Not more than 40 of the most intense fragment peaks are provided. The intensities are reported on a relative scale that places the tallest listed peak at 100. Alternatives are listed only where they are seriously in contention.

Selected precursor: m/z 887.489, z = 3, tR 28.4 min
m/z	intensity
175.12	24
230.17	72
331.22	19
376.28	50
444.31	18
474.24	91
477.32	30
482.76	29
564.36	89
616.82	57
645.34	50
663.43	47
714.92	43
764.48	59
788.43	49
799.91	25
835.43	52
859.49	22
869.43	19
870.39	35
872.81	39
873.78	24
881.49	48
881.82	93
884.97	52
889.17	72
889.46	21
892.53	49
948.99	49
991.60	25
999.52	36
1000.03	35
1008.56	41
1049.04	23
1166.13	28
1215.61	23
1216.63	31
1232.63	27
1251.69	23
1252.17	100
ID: (tmt)-TGQEYRPGNPPTAAVQTVSTK(tmt) 0.99
Elemental formula: C110[13C]8H192N30[15N]2O37
Calculated monoisotopic mass: 2659.4335 Da
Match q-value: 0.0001
Residues the ladder does not order: G2-E4, Y5-R6, P7-N9, P10-A13
Ion assignments: 230.17 = cleaved tag, 331.22 = b1, 376.28 = y1, 474.24 = b6-NH3^2, 477.32 = y2, 482.76 = b6^2, 564.36 = y3, 616.82 = b9^2, 645.34 = b4, 663.43 = y4, 714.92 = y12^2, 799.91 = b13^2, 835.43 = b14^2, 881.49 = p-H2O^3, 881.82 = p-NH3^3, 884.97 = b15^2, 892.53 = y6, 948.99 = b16^2, 991.60 = y7, 999.52 = b17^2, 1008.56 = y17^2, 1049.04 = b18^2, 1215.61 = b9-NH3, 1232.63 = b9

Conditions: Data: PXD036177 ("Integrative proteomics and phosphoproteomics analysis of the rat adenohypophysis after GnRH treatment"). This sample is of Rattus norvegicus origin. Adenohypophysis lysed in 8 M urea, reduced, alkylated, trypsin digested, TMT labelled, high-pH reverse-phase fractionated, IMAC phosphopeptide enrichment; EASY-nLC 1200 nanoLC coupled to Q Exactive HF-X, DDA, MaxQuant. Experimental condition: material: adenohypophysis; multiplexed conditions: negative control and GnRH (gonadorelin) treated. Digestion of the proteins employed trypsin. Precursors were fragmented using HCD.